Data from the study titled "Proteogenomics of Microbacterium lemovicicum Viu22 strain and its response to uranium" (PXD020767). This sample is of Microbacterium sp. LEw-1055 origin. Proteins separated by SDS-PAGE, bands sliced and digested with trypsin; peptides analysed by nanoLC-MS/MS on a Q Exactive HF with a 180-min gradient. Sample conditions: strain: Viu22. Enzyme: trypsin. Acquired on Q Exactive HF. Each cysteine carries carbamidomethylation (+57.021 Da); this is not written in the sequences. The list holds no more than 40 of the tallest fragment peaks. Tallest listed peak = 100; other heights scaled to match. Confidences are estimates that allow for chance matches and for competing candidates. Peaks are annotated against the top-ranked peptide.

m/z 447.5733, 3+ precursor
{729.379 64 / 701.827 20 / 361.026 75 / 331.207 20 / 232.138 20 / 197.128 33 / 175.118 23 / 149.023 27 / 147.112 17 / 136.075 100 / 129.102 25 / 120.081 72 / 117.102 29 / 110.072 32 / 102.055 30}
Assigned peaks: 175.118 -> y(1)+; 232.138 -> y(2)+; 331.207 -> y(3)+; 729.379 -> y(6)+; 110.072 -> immonium H; 120.081 -> immonium F
Best hit: VQLDGVFNHVGR
Match probability: 90%
Mods: none
Chemical formula: C59H93N19O17
Calculated monoisotopic mass: 1339.6997 Da
Mass error: -1.2 ppm
Matched intensity: 39%
Cleavages seen: 4 of 11
Measured neutral mass: 1339.698 Da
Residues the ladder does not order: V1-V6, F7-H9